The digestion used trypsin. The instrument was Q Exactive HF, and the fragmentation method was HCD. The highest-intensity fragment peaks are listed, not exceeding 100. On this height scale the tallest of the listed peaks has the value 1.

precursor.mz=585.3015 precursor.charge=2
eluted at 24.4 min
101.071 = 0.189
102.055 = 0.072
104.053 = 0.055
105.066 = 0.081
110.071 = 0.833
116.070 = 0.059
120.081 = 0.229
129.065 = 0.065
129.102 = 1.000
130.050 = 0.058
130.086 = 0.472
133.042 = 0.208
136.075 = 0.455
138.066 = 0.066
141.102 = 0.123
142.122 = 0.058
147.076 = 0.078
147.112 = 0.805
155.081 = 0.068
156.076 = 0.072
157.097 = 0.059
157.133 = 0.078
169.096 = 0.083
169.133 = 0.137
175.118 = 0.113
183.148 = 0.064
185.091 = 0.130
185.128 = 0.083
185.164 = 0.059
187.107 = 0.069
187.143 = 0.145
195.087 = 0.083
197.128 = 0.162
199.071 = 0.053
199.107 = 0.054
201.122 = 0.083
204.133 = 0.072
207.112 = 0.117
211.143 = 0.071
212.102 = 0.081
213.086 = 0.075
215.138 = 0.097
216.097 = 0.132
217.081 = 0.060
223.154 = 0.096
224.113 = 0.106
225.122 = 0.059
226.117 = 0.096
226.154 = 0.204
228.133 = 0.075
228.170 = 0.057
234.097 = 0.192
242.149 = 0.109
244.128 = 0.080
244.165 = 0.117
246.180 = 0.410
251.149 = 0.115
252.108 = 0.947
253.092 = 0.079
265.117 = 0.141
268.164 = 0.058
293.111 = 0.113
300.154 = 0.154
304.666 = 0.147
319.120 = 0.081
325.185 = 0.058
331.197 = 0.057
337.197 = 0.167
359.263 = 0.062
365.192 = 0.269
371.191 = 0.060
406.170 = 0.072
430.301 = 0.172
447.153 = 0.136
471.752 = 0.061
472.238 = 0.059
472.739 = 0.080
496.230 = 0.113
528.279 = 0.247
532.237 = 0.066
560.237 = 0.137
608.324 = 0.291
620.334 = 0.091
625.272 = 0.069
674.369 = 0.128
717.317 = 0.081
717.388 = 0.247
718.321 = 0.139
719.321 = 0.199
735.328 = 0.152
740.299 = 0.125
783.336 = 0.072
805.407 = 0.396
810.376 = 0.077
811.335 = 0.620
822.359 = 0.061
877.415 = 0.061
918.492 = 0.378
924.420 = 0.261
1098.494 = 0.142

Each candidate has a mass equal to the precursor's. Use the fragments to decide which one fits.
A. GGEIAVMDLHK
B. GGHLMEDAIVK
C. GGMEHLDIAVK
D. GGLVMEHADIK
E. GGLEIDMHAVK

GGHLMEDAIVK, candidate B.

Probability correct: 0.99
Peak annotations: 147.112 [y1] | 246.180 [y2] | 359.263 [y3] | 430.301 [y4] | 674.369 [y6] | 805.407 [y7] | 918.492 [y8] | 528.279 [y9++] | 252.108 [b3] | 365.192 [b4] | 496.230 [b5] | 625.272 [b6] | 740.299 [b7] | 811.335 [b8] | 406.170 [b8++] | 924.420 [b9] | 129.102 [y1-H2O] | 130.086 [y1-NH3] | 228.170 [y2-H2O] | 234.097 [b3-H2O] | 224.113 [a3] | 337.197 [a4] | 783.336 [a8] | 157.133 [internal AI-CO] | 185.128 [internal AI] | 195.087 [internal GH] | 223.154 [internal HL-CO] | 251.149 [internal HL] | 300.154 [internal DAI] | 447.153 [internal MEDA] | 102.055 [immonium E] | 104.053 [immonium M] | 110.071 [immonium H]